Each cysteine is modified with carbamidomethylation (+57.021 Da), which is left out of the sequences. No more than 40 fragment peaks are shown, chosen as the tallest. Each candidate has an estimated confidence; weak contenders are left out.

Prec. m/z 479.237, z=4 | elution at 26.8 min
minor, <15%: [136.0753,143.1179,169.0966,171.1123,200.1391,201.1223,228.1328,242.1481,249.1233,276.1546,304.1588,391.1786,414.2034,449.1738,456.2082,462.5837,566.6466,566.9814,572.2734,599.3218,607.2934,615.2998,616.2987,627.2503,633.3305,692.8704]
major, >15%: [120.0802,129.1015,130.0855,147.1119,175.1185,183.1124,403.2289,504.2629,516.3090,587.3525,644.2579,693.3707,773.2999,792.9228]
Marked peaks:
| m/z | ion |
|---|---|
| 175.1185 | y1 +R |
| 304.1588 | y2 +E |
| 403.2289 | y3 +V |
| 516.3090 | y4 +I |
| 587.3525 | y5 +A |
| 414.2034 | b3 +REQ |
| 644.2579 | b5 +DD |
| 773.2999 | b6 +E |
| 456.2082 | internal PTEQ |
Proposed peptides:
  REQDDEPTEQVAIVER (near certain, 99%)
Mods: none
Elemental formula: C78H128N24O32
Share of listed intensity explained: 30%
Bond coverage: 8 of 15
Protein match: Vitellogenin-6 (vit-6, P18948)
Protein positions: 1549-1564
Species: Caenorhabditis elegans
Measured neutral mass: 1912.919 Da
Order not fixed by the main ion series: R1-Q3, P7-V11

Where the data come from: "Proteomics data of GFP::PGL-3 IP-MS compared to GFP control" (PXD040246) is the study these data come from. The sample material stems from Caenorhabditis elegans. Sample conditions: material: embryos; treatment: heat stress (26 °C); extract: GFP-Trap immunoprecipitation. Proteins were cut into peptides with trypsin. The spectra come from Orbitrap Exploris 480, and fragmentation was by HCD.